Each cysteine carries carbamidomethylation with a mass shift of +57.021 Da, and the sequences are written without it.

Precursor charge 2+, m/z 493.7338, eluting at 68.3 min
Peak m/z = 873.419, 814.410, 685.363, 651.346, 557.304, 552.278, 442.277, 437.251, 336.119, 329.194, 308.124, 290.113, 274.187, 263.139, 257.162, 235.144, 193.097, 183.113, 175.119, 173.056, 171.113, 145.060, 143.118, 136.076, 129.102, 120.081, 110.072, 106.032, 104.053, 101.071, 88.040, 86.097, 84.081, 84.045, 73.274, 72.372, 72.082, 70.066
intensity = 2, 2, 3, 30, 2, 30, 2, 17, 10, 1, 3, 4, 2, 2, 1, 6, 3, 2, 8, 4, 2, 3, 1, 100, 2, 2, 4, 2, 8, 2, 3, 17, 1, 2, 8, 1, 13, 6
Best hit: DGYVDYVR, probability 0.99
Modified residues: none
Precursor mass error: +2.6 ppm
Backbone bonds with an ion: 6 of 7
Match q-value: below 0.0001
Measured neutral mass: 985.453 Da
Assignments:
| m/z | ion |
|---|---|
| 72.082 | imm. V |
| 88.040 | a1 |
| 136.076 | imm. Y |
| 145.060 | a2 |
| 173.056 | b2 |
| 175.119 | y1 |
| 235.144 | internal YV-CO |
| 257.162 | y2-NH3 |
| 263.139 | internal YV |
| 274.187 | y2 |
| 308.124 | a3 |
| 336.119 | b3 |
| 437.251 | y3 |
| 552.278 | y4 |
| 651.346 | y5 |
| 814.410 | y6 |

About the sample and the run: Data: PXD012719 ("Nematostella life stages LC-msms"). Derived from Nematostella vectensis. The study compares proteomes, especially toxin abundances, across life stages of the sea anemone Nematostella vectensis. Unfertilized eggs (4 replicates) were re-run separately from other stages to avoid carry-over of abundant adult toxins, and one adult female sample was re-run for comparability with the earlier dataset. The protein sample was treated with trypsin for digestion. How were the spectra acquired? On Q Exactive, using HCD.